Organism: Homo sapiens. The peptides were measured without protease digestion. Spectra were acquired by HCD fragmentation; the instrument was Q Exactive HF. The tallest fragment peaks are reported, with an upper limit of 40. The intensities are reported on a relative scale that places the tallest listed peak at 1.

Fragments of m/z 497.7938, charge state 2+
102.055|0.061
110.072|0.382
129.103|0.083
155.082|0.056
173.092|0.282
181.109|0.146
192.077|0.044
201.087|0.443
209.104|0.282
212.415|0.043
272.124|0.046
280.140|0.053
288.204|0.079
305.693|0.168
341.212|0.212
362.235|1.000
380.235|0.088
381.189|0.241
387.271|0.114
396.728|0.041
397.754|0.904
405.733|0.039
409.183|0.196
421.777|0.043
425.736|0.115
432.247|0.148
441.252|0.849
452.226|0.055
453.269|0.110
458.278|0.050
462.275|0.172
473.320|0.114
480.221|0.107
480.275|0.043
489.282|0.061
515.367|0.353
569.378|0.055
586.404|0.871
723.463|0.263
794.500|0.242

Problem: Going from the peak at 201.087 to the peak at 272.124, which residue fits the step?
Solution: Between the peaks lies a gap of 71.037, matching alanine (A), for which the residue mass is 71.037.

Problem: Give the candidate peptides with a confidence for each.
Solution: AEAHAKVRL
ID confidence: 99%
Alternatives: -

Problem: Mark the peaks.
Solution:
ion	m/z
Imm-E	102.055
Imm-H	110.072
a2	173.092
int AH-CO	181.109
b2	201.087
int AH	209.104
b3	272.124
int AHA	280.140
y2	288.204
y6^2	362.235
a4	381.189
y3	387.271
y7^2	397.754
b4	409.183
b8^2	432.247
a5	452.226
y8-H2O^2	453.269
y8^2	462.275
b5	480.221
precursor-NH3^2	489.282
y4	515.367
y5-NH3	569.378
y5	586.404
y6	723.463
y7	794.500